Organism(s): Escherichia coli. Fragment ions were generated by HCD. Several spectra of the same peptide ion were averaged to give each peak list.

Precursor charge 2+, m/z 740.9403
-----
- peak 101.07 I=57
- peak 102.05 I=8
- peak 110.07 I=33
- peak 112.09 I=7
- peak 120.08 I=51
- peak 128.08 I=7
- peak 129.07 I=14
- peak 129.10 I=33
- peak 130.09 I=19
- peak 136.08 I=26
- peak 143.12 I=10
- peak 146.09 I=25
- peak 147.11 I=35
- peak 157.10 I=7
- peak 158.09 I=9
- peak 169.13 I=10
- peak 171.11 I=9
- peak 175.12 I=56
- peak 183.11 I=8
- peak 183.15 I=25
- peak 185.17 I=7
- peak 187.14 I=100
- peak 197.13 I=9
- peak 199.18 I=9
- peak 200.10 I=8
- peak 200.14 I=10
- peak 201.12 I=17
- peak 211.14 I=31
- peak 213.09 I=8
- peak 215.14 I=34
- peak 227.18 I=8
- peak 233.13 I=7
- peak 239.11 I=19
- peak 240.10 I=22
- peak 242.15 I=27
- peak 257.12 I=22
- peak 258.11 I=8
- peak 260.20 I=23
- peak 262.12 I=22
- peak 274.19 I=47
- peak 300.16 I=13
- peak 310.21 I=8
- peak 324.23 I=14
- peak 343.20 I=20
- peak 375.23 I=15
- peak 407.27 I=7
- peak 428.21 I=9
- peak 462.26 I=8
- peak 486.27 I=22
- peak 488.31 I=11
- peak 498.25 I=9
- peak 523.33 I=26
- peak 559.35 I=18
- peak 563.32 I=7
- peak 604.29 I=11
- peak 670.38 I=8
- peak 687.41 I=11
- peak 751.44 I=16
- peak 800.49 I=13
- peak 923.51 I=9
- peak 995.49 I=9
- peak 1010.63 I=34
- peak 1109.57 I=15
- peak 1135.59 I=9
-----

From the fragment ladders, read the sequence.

Neutral precursor mass: 1479.866 Da, from m/z 740.9403 at charge 2+.

Start at 19.018 (water plus a proton) and follow the y series from the C-terminus:
y1 147.11: +128.09 = K
y2 260.20: +113.09 = L/I
y3 375.23: +115.03 = D
y4 488.31: +113.08 = L/I
y5 559.35: +71.04 = A
y6 687.41: +128.06 = Q
y7 800.49: +113.08 = L/I
y9 1010.63: +210.14 = a gap (could be L/I + P, in either order)
Last y -> MH+ (whole peptide): 470.24 = residues not identified by this step

b series, read from the N-terminus, beginning at a proton (1.007):
b2 215.14: +214.13 = a gap (could be L/I + T, in either order)
b3 343.20: +128.06 = Q

From b 343.20, y 1010.63 and the neutral mass: 128.05 = Q

The steps fix (214.13 Da)QQ(210.14 Da)LQALDLK, where a mass stands for residues that they leave open. L stands for leucine or isoleucine, which have the same mass.

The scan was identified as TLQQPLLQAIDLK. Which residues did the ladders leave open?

TL accounts for the 214.13 gap (calc. 214.132).
PL accounts for the 210.14 gap (calc. 210.137).
Total: 1479.866 Da calculated, 1479.866 Da from the precursor.

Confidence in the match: firm
Assignments: 101.07 (imm. Q); 129.10 (y(1)-H2O+); 130.09 (y(1)-NH3+); 147.11 (y(1)+); 187.14 (a(2)+); 197.13 (b(2)-H2O+); 215.14 (b(2)+); 260.20 (y(2)+); 300.16 (internal-AID); 324.23 (internal-PLL); 343.20 (b(3)+); 375.23 (y(3)+); 428.21 (internal-QAID); 488.31 (y(4)+); 523.33 (internal-PLLQA); 559.35 (y(5)+); 670.38 (y(6)-NH3+); 687.41 (y(6)+); 800.49 (y(7)+); 1010.63 (y(9)+)